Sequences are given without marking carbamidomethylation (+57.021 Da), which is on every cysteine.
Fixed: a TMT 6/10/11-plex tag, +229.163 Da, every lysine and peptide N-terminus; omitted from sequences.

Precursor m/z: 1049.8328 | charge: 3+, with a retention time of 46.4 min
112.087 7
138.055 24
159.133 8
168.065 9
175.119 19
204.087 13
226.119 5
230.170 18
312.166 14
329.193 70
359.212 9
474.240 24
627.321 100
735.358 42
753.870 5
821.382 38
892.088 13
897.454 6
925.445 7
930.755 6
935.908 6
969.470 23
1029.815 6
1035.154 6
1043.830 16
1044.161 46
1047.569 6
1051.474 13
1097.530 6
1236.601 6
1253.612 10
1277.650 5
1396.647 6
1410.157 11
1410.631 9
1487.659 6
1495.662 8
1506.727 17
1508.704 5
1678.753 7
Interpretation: EDSKETENDGDTDGARPQASQEPGR, probability 90%
PTMs: only the fixed ones
Elemental formula: C120[13C]8H205N37[15N]2O53
Theoretical neutral mass: 3146.4754 Da
Precursor error: +0.4 ppm
Bonds covered: 10 of 24
Marked peaks: immonium R-NH3 112.087, y1 175.119, internal PQ 226.119, intact tag 230.170, y3-NH3 312.166, y3 329.193, b1 359.212, b2 474.240, y12++ 627.321, y14++ 735.358, b9++ 753.870, y16++ 821.382, y23+++ 892.088, y18++ 935.908, y9 969.470, prec-H2O+++ 1043.830, prec-NH3+++ 1044.161, b5 1047.569, y12-NH3 1236.601, b7 1277.650, b22++ 1410.157, b9 1506.727

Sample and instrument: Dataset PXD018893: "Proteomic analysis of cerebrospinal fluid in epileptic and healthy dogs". Biological source: Canis lupus familiaris. Sample details: material: cerebrospinal fluid. The sample was digested using trypsin. Run on Q Exactive Plus.